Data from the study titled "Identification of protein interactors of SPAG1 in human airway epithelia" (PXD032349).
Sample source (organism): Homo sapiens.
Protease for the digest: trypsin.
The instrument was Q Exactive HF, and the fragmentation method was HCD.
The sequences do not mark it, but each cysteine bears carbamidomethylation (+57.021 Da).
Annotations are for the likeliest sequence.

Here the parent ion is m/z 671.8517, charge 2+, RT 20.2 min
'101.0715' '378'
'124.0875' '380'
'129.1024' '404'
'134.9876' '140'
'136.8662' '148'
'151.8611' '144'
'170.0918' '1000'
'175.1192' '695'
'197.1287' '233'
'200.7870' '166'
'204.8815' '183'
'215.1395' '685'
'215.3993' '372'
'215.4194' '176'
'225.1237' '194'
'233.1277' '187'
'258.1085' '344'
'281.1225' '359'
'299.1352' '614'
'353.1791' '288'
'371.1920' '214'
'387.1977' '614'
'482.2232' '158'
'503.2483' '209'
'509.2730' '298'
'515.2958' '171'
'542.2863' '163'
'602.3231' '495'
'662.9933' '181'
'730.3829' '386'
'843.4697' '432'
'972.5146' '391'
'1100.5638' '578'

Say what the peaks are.
101.0715 imm(Q) | 175.1192 y1 | 215.1395 a2 | 225.1237 b2-H2O | 258.1085 int. QE | 353.1791 b3-H2O | 371.1920 b3 | 387.1977 y3 | 482.2232 b4-H2O | 515.2958 y4 | 602.3231 y5 | 730.3829 y6 | 843.4697 y7 | 972.5146 y8 | 1100.5638 y9

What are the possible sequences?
{"EIQELQSKPDR": "firm, 99%"}

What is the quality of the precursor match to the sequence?
The m/z calculates to 671.8517, so the error is 0.0 ppm.

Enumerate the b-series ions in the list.
b3.

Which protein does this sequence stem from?
Afadin (AFDN, P55196), residues 1539 to 1549.

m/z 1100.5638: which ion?
That's y9 at m/z 1100.5638, in other words the last 9 residues (QELQSKPDR), charge 1+.